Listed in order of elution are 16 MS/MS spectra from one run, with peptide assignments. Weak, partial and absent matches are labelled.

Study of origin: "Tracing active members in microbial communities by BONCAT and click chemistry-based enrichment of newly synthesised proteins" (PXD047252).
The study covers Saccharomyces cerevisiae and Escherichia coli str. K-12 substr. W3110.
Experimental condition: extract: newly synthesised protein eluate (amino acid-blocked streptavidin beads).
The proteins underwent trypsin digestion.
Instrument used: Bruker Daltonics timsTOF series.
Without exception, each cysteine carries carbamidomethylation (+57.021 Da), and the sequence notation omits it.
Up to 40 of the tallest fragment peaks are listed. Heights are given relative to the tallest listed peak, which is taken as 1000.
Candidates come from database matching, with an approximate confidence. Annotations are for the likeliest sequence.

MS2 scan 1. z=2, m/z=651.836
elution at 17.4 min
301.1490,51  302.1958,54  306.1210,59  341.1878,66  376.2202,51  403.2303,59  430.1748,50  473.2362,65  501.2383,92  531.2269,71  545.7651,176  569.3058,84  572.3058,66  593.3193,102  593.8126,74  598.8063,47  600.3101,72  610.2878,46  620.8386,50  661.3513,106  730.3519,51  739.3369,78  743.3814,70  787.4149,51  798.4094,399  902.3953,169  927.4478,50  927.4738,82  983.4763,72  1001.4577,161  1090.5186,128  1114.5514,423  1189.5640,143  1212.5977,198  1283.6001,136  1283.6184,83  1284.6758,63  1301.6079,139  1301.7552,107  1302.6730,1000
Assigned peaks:
mz,ion
301.1490,internal KGD
376.2202,b3
430.1748,internal YEH
545.7651,y10++
598.8063,b11-NH3++
661.3513,y7
743.3814,b6
798.4094,y8
927.4478,y9
1090.5186,y10
1114.5514,b10
1189.5640,y11
1302.6730,precursor
Candidates, best first:
- LVYEHTAKGDVA	99%

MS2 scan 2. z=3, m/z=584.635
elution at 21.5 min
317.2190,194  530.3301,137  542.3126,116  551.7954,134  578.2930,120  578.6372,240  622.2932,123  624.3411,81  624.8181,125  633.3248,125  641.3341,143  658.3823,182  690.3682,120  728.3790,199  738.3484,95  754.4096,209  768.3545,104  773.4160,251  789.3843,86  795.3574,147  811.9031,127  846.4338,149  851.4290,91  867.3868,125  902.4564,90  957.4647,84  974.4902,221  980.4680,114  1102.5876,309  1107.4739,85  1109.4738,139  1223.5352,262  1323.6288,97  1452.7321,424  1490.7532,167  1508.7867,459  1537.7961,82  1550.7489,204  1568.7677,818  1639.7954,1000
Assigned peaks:
mz,ion
317.2190,y3
530.3301,y5
578.6372,precursor-H2O+++
658.3823,y6
738.3484,b14-NH3++
754.4096,b7
773.4160,y7
851.4290,b8-NH3
980.4680,y9-H2O
1452.7321,y13
1550.7489,y14-NH3
Candidates, best first:
- LADLRGQNE[Dehydrated]DQNVGIK	30%
- something else	70%

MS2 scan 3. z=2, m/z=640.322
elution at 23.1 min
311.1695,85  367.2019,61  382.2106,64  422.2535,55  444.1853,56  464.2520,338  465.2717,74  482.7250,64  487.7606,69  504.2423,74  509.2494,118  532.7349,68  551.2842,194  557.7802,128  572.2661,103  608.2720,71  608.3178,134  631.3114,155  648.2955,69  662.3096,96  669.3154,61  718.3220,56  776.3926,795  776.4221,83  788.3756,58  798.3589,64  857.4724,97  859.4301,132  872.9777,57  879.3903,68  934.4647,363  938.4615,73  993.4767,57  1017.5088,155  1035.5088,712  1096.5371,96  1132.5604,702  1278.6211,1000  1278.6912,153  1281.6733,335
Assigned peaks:
mz,ion
367.2019,y3
464.2520,y4
504.2423,b5
509.2494,y10-H2O++
551.2842,y5
557.7802,y11-H2O++
631.3114,precursor-H2O++
662.3096,y6-NH3
776.3926,y7
859.4301,y8-H2O
934.4647,y9
1017.5088,y10-H2O
1035.5088,y10
1132.5604,y11
Candidates, best first:
- FPTGTPQSPYGK	99%

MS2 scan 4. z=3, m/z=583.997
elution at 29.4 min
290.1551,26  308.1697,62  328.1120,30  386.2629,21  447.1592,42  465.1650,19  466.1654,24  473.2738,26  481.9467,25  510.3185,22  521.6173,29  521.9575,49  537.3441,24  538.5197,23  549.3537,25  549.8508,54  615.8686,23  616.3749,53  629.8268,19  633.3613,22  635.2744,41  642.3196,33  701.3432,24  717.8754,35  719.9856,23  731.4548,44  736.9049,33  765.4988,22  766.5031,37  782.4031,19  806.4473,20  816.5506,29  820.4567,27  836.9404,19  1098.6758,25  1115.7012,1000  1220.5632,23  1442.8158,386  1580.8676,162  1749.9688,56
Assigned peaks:
mz,ion
308.1697,b3
328.1120,internal PDD
549.8508,y10-NH3++
615.8686,y11++
635.2744,b6
765.4988,y7
1098.6758,y10-NH3
1115.7012,y10
1442.8158,y13
1749.9688,precursor
Candidates, best first:
- AVHPDDPPRPILGLPR	80%
- something else	20%

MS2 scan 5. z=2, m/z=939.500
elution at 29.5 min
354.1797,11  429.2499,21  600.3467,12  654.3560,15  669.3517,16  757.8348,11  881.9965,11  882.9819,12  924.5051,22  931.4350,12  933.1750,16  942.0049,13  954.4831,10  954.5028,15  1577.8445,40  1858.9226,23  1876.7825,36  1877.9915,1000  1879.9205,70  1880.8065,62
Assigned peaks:
mz,ion
429.2499,y4
669.3517,b7
881.9965,y18++
924.5051,y9
954.4831,b10
1577.8445,y16
1877.9915,precursor
Candidates, best first:
- DGKPLASGEVPLDVAPQGK	90%

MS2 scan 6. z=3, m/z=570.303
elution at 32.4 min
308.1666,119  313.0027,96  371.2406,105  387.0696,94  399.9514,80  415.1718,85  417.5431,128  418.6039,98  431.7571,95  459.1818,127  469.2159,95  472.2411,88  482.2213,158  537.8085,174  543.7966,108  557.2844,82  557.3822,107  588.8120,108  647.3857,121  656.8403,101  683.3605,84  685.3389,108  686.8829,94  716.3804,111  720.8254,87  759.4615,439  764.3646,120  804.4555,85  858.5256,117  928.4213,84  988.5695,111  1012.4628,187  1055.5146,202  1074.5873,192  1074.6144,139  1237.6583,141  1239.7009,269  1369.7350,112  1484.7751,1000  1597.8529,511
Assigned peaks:
mz,ion
472.2411,b4
537.8085,y9++
759.4615,y6
858.5256,y7
1074.6144,y9
1237.6583,y10
Candidates, best first:
- EQLTYSEVLEKELK	75%
- something else	25%

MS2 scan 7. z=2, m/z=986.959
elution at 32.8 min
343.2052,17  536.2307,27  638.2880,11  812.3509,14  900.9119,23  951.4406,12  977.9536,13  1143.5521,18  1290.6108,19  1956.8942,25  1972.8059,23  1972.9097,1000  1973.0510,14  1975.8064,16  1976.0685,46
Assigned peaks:
mz,ion
343.2052,y3
536.2307,b5
812.3509,b7-H2O
900.9119,y15++
951.4406,y16++
977.9536,precursor-H2O++
1143.5521,y10
1290.6108,y11
1972.9097,precursor
Candidates, best first:
- ATYEAFFTEHNATFPAR	90%

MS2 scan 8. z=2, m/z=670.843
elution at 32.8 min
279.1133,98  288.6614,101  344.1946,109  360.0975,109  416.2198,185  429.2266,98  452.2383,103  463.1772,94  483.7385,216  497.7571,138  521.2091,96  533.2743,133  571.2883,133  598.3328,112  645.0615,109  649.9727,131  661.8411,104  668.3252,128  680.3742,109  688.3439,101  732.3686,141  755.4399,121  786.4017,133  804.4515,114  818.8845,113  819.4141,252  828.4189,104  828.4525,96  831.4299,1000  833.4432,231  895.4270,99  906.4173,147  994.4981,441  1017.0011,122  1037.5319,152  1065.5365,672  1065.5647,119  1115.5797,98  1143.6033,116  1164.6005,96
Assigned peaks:
mz,ion
416.2198,b7++
497.7571,b8++
533.2743,b9++
661.8411,precursor-H2O++
732.3686,b6
831.4299,b7
994.4981,b8
1065.5365,b9
1164.6005,b10
Candidates, best first:
- LREEFGVYAVAS	65%
- something else	35%

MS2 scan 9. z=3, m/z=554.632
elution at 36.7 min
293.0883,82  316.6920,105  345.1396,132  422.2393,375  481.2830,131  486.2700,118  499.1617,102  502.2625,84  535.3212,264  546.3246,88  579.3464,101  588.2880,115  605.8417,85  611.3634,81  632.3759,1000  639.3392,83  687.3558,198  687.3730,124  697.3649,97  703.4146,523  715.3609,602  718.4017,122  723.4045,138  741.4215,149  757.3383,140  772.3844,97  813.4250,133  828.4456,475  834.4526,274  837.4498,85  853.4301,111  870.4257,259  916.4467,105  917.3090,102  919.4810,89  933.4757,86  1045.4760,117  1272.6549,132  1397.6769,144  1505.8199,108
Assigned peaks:
mz,ion
316.6920,y5++
345.1396,b3
422.2393,y3
486.2700,internal PLFQ
535.3212,y4
632.3759,y5
703.4146,y6
715.3609,b6
828.4456,b7
834.4526,y7
Candidates, best first:
- SEQLKEIMAPLFQK	99%

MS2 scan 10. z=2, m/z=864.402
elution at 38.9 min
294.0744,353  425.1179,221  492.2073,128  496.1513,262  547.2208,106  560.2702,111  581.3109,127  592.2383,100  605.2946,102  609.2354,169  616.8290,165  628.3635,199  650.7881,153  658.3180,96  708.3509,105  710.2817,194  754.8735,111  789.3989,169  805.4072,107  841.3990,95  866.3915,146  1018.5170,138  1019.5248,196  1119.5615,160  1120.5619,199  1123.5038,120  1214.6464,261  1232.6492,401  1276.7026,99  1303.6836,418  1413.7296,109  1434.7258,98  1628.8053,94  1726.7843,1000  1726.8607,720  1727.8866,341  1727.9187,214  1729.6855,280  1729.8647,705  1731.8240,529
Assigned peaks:
mz,ion
294.0744,y2
425.1179,y3
492.2073,b5
496.1513,y4
605.2946,b6
609.2354,y5
616.8290,b12++
710.2817,y6
1018.5170,b10
1119.5615,b11
1120.5619,b11 isotope
1123.5038,y10
1214.6464,b12-H2O
1232.6492,b12
1303.6836,b13
1434.7258,b14
Candidates, best first:
- AAGYELGKDITLAMDC	90%

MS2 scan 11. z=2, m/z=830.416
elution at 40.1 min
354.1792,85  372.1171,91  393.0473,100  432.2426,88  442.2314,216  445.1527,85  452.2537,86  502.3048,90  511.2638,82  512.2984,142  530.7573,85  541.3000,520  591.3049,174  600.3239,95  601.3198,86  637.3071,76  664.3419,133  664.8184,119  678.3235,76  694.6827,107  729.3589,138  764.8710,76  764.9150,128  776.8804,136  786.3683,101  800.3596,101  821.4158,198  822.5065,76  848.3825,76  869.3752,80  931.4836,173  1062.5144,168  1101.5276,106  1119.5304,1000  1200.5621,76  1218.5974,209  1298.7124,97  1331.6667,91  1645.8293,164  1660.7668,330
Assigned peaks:
mz,ion
442.2314,b5
541.3000,b6
729.3589,b8
821.4158,precursor-H2O++
931.4836,y8
1062.5144,y9
1101.5276,y10-H2O
1119.5304,y10
1218.5974,y11
1331.6667,y12
Candidates, best first:
- AGAELVGMEDLADQIK	90%

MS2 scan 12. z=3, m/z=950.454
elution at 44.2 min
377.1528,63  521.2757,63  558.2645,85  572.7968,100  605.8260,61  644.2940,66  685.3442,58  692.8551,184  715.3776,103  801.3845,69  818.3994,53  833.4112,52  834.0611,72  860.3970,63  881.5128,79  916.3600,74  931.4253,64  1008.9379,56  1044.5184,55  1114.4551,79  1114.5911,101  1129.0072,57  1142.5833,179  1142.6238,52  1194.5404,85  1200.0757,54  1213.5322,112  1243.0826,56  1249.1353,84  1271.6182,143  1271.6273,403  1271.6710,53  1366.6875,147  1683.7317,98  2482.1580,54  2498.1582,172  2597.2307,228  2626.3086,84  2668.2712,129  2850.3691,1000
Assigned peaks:
mz,ion
558.2645,b5
692.8551,b13++
801.3845,b8
1114.5911,a11
1142.5833,b11
1271.6273,b12
1366.6875,b13-H2O
2498.1582,b23
2597.2307,b24
2668.2712,b25
Candidates, best first:
- GEWGKGSVELVEIPTNDETNDNIVAY	90%

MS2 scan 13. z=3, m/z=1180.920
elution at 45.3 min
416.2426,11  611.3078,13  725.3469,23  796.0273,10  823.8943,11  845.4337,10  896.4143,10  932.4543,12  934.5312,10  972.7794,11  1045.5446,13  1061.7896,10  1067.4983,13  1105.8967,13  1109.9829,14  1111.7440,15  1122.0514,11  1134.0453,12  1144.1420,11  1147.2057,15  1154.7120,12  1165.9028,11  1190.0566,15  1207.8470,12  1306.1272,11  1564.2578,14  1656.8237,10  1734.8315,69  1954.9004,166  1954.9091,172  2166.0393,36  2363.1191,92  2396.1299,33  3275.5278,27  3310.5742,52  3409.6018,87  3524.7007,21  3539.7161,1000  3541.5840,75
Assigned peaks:
mz,ion
416.2426,y4
823.8943,b15-NH3++
845.4337,y9
896.4143,b17++
932.4543,y10
1045.5446,y11
1734.8315,b16
1954.9091,b18
3310.5742,b32
3409.6018,b33
Candidates, best first:
- ISEETHHALTELSTNAGYPITETLSGSGDLGQVL	90%

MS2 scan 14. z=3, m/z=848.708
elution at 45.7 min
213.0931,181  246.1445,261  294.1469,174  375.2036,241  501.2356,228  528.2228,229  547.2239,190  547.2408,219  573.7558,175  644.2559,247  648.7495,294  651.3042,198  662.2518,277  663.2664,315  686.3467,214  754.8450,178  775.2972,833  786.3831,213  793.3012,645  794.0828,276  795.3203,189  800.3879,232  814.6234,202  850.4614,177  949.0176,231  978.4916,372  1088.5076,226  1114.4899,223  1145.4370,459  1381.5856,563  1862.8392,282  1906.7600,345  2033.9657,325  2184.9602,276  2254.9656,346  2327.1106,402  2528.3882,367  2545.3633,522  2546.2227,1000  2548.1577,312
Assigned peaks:
mz,ion
246.1445,y2
375.2036,internal FLN
547.2408,b6
644.2559,b7-H2O
662.2518,b7
775.2972,b8-H2O
793.3012,b8
978.4916,y8
1145.4370,b12-H2O
1906.7600,b19-H2O
2184.9602,b21
Candidates, best first:
- SSATAEDMPDASFAGQQETFLNVQ	90%

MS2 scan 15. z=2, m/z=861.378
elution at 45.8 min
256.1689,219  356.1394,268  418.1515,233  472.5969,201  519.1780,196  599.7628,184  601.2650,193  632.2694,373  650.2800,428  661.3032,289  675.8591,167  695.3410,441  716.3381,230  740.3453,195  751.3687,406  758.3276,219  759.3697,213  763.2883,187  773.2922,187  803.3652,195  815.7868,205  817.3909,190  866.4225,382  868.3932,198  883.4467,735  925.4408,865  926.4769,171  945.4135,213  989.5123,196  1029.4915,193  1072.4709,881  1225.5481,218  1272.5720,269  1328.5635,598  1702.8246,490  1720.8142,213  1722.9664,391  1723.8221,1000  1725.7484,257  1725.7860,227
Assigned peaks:
mz,ion
418.1515,b3
632.2694,y6-H2O
650.2800,y6
773.2922,b6
1072.4709,b9
1272.5720,b11
Candidates, best first:
- ACWPEESLVAECSAL	75%
- something else	25%

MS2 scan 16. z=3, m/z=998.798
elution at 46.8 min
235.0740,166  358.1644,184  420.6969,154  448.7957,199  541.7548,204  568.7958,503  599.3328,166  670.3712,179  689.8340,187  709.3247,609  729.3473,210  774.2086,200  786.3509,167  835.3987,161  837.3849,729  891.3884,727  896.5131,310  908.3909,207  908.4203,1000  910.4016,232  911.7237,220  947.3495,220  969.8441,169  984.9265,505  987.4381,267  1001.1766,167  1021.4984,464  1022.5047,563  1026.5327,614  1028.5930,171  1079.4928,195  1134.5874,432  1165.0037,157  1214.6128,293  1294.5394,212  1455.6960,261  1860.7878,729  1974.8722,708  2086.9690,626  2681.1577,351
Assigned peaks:
mz,ion
599.3328,b6
670.3712,b7
709.3247,y6
837.3849,y7
891.3884,y15++
908.4203,y8
1021.4984,y9
1022.5047,y9 isotope
1134.5874,y10
1860.7878,b16
2086.9690,b18
2681.1577,y23
Candidates, best first:
- LLSPSTADEIWN[Deamidated]ECNELLAQDNFSAR	50%
- LLSPSTADEIWNECN[Deamidated]ELLAQDNFSAR	20%
- LLSPSTADEIWNECNELLAQDNFSAR selected as M+1	10%
- something else	20%